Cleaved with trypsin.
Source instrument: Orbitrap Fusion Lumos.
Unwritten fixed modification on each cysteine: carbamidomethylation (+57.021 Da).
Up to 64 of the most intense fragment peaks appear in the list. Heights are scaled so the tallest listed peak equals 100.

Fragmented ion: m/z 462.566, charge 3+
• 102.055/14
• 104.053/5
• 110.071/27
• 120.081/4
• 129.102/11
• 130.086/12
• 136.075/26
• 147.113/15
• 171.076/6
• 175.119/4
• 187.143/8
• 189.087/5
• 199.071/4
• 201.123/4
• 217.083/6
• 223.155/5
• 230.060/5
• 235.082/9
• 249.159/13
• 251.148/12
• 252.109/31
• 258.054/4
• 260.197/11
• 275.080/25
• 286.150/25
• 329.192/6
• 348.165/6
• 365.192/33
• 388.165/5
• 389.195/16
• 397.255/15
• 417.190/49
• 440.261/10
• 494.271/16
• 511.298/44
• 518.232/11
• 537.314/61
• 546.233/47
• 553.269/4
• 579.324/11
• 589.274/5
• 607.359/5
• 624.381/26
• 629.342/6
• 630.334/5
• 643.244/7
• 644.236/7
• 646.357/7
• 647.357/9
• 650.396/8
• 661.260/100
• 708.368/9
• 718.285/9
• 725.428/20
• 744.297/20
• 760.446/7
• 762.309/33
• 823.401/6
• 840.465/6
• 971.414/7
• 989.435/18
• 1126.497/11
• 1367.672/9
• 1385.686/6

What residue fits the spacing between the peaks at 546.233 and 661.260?
The peaks are 115.027 apart, matching aspartate (D) with residue mass 115.027.

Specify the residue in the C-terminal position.
Residue: lysine (K).

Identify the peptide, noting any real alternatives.
REMEDTLNHLK
Match probability: 0.99

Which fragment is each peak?
y1 147.113 | y2 260.197 | y3 397.255 | y4 511.298 | y5 624.381 | y6 725.428 | b2 286.150 | b3 417.190 | b4 546.233 | b5 661.260 | b6 762.309 | b8 989.435 | b9 1126.497 | y1-H2O 129.102 | y1-NH3 130.086 | y4-NH3 494.271 | y5-NH3 607.359 | b5-H2O 643.244 | b5-NH3 644.236 | b6-H2O 744.297 | a3 389.195 | prec 1385.686 | internal-DT-CO 189.087 | internal-DT-H2O 199.071 | internal-DT 217.083 | internal-HL-CO 223.155 | internal-HL 251.148 | internal-NH 252.109 | internal-LNH 365.192 | imm E 102.055 | imm M 104.053 | imm H 110.071

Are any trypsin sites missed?
1: after R1.

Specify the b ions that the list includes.
b2, b3, b4, b5, b6, b8 and b9.

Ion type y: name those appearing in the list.
y1, y2, y3, y4, y5 and y6.